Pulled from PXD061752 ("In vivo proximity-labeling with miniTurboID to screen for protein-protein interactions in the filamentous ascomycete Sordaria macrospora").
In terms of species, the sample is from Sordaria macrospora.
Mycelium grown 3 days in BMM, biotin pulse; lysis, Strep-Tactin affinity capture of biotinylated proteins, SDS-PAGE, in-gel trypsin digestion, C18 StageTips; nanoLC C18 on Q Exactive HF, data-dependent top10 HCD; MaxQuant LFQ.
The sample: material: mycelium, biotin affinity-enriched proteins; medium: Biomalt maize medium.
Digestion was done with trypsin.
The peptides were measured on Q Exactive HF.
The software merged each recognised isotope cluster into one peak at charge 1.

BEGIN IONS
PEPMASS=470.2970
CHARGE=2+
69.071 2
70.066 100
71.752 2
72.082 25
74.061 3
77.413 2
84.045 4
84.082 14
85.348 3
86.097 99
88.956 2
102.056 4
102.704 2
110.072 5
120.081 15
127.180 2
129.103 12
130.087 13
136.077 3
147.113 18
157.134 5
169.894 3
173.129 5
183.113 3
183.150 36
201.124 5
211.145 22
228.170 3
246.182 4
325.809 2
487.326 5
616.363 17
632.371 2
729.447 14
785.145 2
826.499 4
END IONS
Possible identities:
1. LPLEAGLVK - 0.99
Formula: C44H78N10O12; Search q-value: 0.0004; Species: Sordaria macrospora; Observed mass: 938.579 Da; Order not shown by the fragments: A5-L7
Peak annotations: imm(P) (70.066), imm(V) (72.082), imm(E-18) (84.045), imm(K-17) (84.082), imm(L/I) (86.097), imm(E) (102.056), y1-18 (129.103), y1-17 (130.087), y1 (147.113), a2 (183.150), b2 (211.145), y2-18 (228.170), y2 (246.182), y5 (487.326), y6 (616.363), y7 (729.447), y8 (826.499)